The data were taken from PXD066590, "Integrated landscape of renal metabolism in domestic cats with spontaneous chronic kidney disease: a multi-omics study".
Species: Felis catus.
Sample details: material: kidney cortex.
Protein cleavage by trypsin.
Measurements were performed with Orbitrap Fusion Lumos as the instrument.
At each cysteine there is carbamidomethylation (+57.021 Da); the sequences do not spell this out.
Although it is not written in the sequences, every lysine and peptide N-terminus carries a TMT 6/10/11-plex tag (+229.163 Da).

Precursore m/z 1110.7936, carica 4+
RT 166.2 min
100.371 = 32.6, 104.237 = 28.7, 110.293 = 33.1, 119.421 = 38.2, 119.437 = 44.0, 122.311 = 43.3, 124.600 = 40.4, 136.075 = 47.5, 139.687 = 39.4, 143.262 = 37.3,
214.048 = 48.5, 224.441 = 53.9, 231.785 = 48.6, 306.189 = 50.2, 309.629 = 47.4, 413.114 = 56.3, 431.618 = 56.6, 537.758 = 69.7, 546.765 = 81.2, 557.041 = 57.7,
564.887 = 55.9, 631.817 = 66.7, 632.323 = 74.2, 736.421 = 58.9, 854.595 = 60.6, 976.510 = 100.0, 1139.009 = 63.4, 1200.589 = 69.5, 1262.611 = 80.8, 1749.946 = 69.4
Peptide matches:
#1 LECPFDTAVQLAAYNLQAELGDYDLAEHSPELVSEFR (60%)
Measured neutral mass: 4439.145 Da
Fragment annotation: 136.075: imm. Y, 632.323: b3, 976.510: y8, 1200.589: y10, 1262.611: b9